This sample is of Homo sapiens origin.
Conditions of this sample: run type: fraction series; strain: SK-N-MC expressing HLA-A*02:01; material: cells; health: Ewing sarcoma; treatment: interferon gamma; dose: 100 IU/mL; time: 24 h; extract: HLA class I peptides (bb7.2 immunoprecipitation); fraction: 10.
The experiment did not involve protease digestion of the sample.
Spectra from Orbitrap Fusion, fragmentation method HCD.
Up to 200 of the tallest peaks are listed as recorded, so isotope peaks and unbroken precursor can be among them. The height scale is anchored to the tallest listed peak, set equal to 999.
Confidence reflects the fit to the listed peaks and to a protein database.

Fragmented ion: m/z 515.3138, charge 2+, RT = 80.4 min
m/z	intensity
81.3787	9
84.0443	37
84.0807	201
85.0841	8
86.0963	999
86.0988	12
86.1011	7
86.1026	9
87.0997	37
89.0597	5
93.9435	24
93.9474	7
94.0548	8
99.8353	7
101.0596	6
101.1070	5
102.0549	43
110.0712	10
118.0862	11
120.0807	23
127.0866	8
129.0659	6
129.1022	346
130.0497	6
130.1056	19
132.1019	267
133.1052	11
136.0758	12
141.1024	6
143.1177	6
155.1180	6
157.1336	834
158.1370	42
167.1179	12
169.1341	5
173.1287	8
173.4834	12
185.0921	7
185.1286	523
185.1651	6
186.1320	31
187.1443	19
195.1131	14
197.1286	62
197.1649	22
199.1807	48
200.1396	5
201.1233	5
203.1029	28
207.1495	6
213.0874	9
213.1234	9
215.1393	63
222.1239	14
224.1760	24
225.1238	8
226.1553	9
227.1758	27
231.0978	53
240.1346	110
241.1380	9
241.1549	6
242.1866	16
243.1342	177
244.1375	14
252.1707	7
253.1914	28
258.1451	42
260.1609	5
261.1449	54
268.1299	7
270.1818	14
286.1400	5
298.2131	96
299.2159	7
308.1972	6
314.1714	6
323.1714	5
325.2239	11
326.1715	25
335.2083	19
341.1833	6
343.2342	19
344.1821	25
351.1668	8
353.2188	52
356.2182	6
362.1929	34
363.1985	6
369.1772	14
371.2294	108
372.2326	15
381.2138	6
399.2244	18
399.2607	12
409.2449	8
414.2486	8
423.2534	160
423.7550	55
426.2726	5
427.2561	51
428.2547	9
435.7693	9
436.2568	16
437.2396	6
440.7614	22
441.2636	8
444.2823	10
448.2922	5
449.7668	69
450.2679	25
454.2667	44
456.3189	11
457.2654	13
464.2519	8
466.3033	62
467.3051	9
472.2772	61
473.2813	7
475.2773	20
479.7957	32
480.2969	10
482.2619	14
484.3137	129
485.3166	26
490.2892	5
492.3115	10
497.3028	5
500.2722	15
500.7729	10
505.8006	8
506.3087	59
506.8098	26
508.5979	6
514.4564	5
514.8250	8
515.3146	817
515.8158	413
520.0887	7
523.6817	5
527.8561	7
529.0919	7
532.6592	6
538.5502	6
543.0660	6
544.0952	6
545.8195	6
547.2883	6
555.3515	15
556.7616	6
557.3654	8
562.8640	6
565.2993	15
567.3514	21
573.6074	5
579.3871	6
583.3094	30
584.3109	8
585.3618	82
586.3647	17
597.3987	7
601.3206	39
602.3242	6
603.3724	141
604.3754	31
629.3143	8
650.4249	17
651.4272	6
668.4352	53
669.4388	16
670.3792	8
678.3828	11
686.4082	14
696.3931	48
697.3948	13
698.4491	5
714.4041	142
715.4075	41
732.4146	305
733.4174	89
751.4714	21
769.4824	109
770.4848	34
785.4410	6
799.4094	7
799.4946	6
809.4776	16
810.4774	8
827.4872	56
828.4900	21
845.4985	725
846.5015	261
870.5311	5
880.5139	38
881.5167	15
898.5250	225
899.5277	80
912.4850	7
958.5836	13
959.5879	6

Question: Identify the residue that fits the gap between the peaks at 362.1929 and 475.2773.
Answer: Observed 113.0844, residue mass 113.0841, matched to leucine or isoleucine (L/I).

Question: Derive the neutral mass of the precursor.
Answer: (m/z − 1.00728) × 2 = 1028.613 Da.

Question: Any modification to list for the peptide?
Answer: No, none.

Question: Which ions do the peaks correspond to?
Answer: 132.10 = y1, 261.14 = y2, 362.19 = y3, 475.28 = y4, 603.37 = y5, 732.41 = y6, 845.50 = y7, 423.25 = y7²⁺, 958.58 = y8, 479.80 = y8²⁺, 185.13 = b2, 298.21 = b3, 427.26 = b4, 555.35 = b5, 668.44 = b6, 769.48 = b7, 898.53 = b8, 449.77 = b8²⁺, 243.13 = y2-H2O, 344.18 = y3-H2O, 457.27 = y4-H2O, 585.36 = y5-H2O, 714.40 = y6-H2O, 827.49 = y7-H2O, 414.25 = y7-H2O²⁺, 167.12 = b2-H2O, 409.24 = b4-H2O, 650.42 = b6-H2O, 751.47 = b7-H2O, 880.51 = b8-H2O, 440.76 = b8-H2O²⁺, 157.13 = a2, 399.26 = a4, 870.53 = a8, 506.31 = precursor-H2O²⁺, 515.31 = precursor²⁺, 187.14 = int(LT-CO), 197.13 = int(LT-H2O), 199.18 = int(LL-CO), 203.10 = int(TE-CO), 213.09 = int(TE-H2O), 215.14 = int(LT), 227.18 = int(LL), 231.10 = int(TE), 240.13 = int(EK-H2O), 242.19 = int(KL), 258.15 = int(EK), 325.22 = int(KLT-H2O), 343.23 = int(KLT), 353.22 = int(LEK-H2O), 356.22 = int(LLE), 371.23 = int(LEK), 472.28 = int(EKLT), 484.31 = int(LLEK), 84.04 = imm E-H2O, 84.08 = imm K-NH3, 86.10 = imm L/I, 101.11 = imm K, 102.05 = imm E, 85.08 = imm K-NH3 M+1, 133.11 = y1 M+1, 158.14 = a2 M+1, 186.13 = b2 M+1, 241.14 = int(EK-H2O) M+1, 244.14 = y2-H2O M+1, 299.22 = b3 M+1, 363.20 = y3 M+1, 372.23 = int(LEK) M+1, 423.76 = y7²⁺ M+1, 441.26 = b8-H2O²⁺ M+1, 450.27 = b8²⁺ M+1, 473.28 = int(EKLT) M+1, 480.30 = y8²⁺ M+1, 485.32 = int(LLEK) M+1, 506.81 = precursor-H2O²⁺ M+1, 515.82 = precursor²⁺ M+1, 586.36 = y5-H2O M+1, 604.38 = y5 M+1, 651.43 = b6-H2O M+1, 669.44 = b6 M+1, 715.41 = y6-H2O M+1, 733.42 = y6 M+1, 770.48 = b7 M+1, 828.49 = y7-H2O M+1, 846.50 = y7 M+1, 881.52 = b8-H2O M+1, 899.53 = b8 M+1, 959.59 = y8 M+1

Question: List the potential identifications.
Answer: {"ALLEKLTEL": "99%"}

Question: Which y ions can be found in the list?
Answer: y1, y2, y3, y4, y5, y6, y7 and y8.

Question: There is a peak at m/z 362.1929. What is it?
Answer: m/z 362.1929 is identified as y3, representing the last 3 residues (TEL), charge 1+.

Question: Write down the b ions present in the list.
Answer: b2, b3, b4, b5, b6, b7 and b8.